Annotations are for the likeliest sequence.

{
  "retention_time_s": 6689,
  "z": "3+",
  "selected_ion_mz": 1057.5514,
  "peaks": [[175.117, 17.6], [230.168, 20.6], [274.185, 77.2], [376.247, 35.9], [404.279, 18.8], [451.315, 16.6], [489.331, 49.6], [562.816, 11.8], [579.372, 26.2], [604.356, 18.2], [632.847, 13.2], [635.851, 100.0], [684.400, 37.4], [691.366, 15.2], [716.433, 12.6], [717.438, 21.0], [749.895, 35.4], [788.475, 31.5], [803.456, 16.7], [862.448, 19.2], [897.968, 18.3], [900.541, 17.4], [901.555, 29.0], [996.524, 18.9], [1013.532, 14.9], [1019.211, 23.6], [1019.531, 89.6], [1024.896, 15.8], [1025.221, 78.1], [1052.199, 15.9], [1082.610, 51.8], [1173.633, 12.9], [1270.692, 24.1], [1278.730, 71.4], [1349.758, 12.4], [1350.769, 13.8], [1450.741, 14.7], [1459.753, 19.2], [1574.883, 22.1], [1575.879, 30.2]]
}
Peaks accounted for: y1 = 175.117, y2 = 274.185, b1 = 376.247, b2 = 489.331, b8(2+) = 562.816, b10-18(2+) = 632.847, y6 = 684.400, b12-98(2+) = 749.895, b14-98(2+) = 862.448, b15-98(2+) = 897.968, b6 = 900.541, precursor-98(3+) = 1024.896, y10 = 1082.610, y12 = 1278.730, y13 = 1349.758, y13 isotope = 1350.769, y15 = 1574.883, y15 isotope = 1575.879
Best match: (tmtpro)-AIPTVNHSGTFS(ph)PQAPVPTTVPVVDVR (0.45); else (tmtpro)-AIPTVNHSGT(ph)FSPQAPVPTTVPVVDVR (0.35); else (tmtpro)-AIPTVNHS(ph)GTFSPQAPVPTTVPVVDVR (0.05)
These differ only in where the modification sits.

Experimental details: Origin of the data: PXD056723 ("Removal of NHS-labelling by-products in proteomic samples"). Organisms in this study: Homo sapiens and Bos taurus. The sample: strain: Expi293; material: cell line tryptic peptides; treatment: pooled quench conditions; extract: phosphopeptide enriched (Zr IMAC); pooled channels: Tris, hydroxylamine, methylamine quench. The proteins had been digested by trypsin. Instrument: Orbitrap Ascend; fragmentation: HCD.